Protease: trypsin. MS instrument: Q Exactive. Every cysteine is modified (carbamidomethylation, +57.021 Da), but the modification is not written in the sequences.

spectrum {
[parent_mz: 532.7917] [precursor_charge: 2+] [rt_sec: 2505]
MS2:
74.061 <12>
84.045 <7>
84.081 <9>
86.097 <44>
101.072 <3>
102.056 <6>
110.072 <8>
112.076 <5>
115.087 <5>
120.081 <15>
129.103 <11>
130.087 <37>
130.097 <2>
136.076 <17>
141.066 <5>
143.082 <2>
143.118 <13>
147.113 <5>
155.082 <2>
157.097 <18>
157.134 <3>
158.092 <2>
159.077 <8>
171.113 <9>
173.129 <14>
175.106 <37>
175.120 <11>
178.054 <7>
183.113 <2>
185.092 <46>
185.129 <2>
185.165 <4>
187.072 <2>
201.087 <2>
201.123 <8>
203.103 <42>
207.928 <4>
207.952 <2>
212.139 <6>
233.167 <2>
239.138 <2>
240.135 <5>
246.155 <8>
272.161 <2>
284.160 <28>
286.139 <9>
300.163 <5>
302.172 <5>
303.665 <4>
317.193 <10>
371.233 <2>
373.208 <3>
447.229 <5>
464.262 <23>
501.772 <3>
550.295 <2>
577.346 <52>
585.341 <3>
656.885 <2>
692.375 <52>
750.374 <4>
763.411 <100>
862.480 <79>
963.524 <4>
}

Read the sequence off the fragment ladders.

Precursor at m/z 532.7917 and 2+, hence neutral mass 1063.569 Da.

Here is the y series, read from the C-terminus and starting from water plus a proton (19.018):
y1 175.120: +156.102 = R
y2 246.155: +71.035 = A
y3 317.193: +71.038 = A
y4 464.262: +147.069 = F
y5 577.346: +113.084 = L/I
y6 692.375: +115.029 = D
y7 763.411: +71.036 = A
y8 862.480: +99.069 = V
y9 963.524: +101.044 = T
The whole peptide (MH+) lies 101.05 above the last y ion, matching T

b series read N-terminus first; origin at a proton (1.007):
b2 203.103: +202.096 = tentatively A + M, or T + T, order unknown
b3 302.172: +99.069 = V
b4 373.208: +71.036 = A

We match the spectrum to TTVADLFAAR, calculated mass 1063.566 Da. Note that the steps do not separate L from I.

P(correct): 99%
Peak labels: 175.120 is y1, 246.155 is y2, 317.193 is y3, 464.262 is y4, 577.346 is y5, 692.375 is y6, 763.411 is y7, 862.480 is y8, 963.524 is y9, 203.103 is b2, 302.172 is b3, 373.208 is b4, 158.092 is y1-17, 185.092 is b2-18, 284.160 is b3-18, 74.061 is a1, 175.106 is a2, 115.087 is internal AA-28, 143.082 is internal AA, 143.118 is internal VA-28, 159.077 is internal AD-28, 171.113 is internal VA, 173.129 is internal TV-28, 183.113 is internal TV-18, 187.072 is internal AD, 201.123 is internal TV, 272.161 is internal TVA, 286.139 is internal VAD, 86.097 is L/I immonium, 120.081 is F immonium